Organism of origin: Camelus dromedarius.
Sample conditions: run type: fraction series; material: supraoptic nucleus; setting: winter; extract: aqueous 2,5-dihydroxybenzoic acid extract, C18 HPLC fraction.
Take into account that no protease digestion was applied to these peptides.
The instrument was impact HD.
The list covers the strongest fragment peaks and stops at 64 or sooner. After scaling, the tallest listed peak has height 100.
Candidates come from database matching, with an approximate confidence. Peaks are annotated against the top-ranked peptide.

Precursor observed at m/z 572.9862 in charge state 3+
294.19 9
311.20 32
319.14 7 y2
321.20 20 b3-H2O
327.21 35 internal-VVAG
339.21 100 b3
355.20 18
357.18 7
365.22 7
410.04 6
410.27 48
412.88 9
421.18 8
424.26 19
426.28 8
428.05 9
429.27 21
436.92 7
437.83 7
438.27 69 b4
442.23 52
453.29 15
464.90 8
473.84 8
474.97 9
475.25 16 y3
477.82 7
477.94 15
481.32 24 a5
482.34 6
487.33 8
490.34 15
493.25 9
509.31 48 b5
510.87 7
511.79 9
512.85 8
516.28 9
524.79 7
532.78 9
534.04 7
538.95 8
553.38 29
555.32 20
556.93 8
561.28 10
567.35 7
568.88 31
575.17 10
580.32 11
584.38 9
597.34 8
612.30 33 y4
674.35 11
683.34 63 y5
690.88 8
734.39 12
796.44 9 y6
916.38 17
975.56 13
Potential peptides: {"(pyro)-QKVVAGVANALAHRYH": 0.90}
Modified residues: cyclisation to pyroglutamate on the N-terminus
Molecular formula: C77H121N25O20
Precursor mass error: +8.6 ppm
Matched intensity: 40%
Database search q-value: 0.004
Residues whose order the peaks leave open: Q1-V3, G6-A10, Y15-H16